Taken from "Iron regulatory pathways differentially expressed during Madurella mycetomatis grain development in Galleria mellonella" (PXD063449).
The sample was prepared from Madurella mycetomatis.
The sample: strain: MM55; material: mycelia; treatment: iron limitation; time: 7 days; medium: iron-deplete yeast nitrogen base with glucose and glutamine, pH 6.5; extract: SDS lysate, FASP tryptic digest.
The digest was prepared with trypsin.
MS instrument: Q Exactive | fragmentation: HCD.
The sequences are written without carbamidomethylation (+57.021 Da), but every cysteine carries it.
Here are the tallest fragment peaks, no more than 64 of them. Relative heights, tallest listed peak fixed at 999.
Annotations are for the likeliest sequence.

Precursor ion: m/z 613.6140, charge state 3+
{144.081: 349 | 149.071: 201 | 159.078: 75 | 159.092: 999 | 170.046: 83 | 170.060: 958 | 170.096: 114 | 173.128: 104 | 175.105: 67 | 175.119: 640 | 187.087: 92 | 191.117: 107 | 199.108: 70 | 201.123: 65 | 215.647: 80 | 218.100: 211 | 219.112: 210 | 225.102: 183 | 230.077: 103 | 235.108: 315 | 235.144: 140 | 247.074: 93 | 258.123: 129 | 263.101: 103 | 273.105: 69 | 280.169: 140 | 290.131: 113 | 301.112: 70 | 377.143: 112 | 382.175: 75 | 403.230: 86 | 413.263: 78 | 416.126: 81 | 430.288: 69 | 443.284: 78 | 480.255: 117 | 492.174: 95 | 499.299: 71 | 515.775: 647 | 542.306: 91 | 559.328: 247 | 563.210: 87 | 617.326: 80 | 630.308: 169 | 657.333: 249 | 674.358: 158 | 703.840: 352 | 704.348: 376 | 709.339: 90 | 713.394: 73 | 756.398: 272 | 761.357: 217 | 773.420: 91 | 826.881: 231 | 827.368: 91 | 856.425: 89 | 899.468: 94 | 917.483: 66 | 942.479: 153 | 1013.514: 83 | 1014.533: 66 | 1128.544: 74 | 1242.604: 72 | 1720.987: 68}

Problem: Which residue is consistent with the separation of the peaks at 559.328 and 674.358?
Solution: Spacing 115.030 -> aspartate (D), residue mass 115.027.

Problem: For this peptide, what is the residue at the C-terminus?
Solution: Arginine, written R.

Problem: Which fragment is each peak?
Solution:
* 175.119 = y1 +R
* 430.288 = y3 +VR
* 215.647 = y3(2+)
* 559.328 = y4 +E
* 280.169 = y4(2+)
* 674.358 = y5 +D
* 773.420 = y6 +V
* 480.255 = y7(2+) +W
* 515.775 = y8(2+) +A
* 630.308 = y10(2+) +ND
* 703.840 = y11(2+) +F
* 761.357 = y12(2+) +D
* 826.881 = y13(2+) +M
* 413.263 = y3-NH3
* 542.306 = y4-NH3
* 657.333 = y5-NH3
* 756.398 = y6-NH3
* 942.479 = y7-NH3
* 1013.514 = y8-NH3
* 1128.544 = y9-NH3
* 290.131 = a2
* 230.077 = internal ND
* 235.108 = internal DF-CO
* 247.074 = internal MD
* 258.123 = internal AW
* 263.101 = internal DF
* 301.112 = internal NDA
* 377.143 = internal DFN
* 492.174 = internal DFND
* 159.092 = imm W
* 704.348 = y11(2+) 13C

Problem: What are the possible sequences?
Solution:
1. WMDFNDAWVDEVRR (high, 99%)

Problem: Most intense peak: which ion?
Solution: Ion: imm W. m/z: 159.092. Corresponds to the immonium ion of tryptophan.

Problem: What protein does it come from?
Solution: Peptide transporter ptr2 (MMYC01_208102, A0A175VZL0), residues 348 to 361.

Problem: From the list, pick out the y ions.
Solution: y1, y3, y4, y5, y6, y7, y8, y10, y11, y12 and y13.

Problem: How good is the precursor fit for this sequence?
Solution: Error -0.2 ppm vs. calculated m/z 613.6141.